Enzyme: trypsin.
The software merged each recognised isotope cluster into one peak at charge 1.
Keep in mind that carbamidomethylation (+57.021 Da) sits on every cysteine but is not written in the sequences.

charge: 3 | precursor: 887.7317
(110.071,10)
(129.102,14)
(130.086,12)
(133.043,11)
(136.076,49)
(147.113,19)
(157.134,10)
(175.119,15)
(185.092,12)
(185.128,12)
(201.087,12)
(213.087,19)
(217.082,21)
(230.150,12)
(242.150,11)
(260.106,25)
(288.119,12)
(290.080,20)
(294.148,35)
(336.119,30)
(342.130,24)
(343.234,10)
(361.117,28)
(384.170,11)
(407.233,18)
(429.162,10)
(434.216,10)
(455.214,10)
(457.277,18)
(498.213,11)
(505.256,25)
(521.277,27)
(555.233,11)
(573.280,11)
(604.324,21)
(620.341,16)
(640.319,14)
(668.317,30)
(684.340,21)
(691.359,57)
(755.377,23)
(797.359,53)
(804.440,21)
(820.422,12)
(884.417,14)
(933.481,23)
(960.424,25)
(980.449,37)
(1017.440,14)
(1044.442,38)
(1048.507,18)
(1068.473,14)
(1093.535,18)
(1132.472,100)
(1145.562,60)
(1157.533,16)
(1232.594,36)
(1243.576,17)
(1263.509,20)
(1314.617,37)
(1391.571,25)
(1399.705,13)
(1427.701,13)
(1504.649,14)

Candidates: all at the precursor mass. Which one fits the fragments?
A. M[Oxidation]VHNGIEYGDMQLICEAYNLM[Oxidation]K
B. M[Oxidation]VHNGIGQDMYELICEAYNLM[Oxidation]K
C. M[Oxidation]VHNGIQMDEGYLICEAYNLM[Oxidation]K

A

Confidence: 0.99
Fragment matches: 1132.472 (b(10)), 797.359 (b(7)), 136.076 (immonium Y), 1044.442 (y(8)), 980.449 (y(8)-64), 294.148 (y(2)), 668.317 (b(6)), 336.119 (internal YGD), 361.117 (internal CEA), 521.277 (y(4)), 260.106 (internal MQ), 960.424 (b(8)), 1391.571 (b(12)), 755.377 (y(6)), 684.340 (y(5)), 604.324 (b(6)-64), 1263.509 (b(11)), 290.080 (internal CE), 147.113 (y(1)), 1093.535 (y(9)-64), 407.233 (y(3)), 457.277 (y(4)-64), 1157.533 (y(9)), 620.341 (y(5)-64), 129.102 (y(1)-18), 1017.440 (b(9)), 1504.649 (b(13)), 1068.473 (b(10)-64), 884.417 (y(7)), 640.319 (a(6)), 130.086 (y(1)-17), 820.422 (y(7)-64), 230.150 (y(2)-64), 201.087 (internal EA), 242.150 (internal QL), 498.213 (b(4)), 384.170 (b(3)), 133.043 (immonium C(cam)), 555.233 (b(5)), 110.071 (immonium H), 434.216 (b(4)-64), 343.234 (y(3)-64)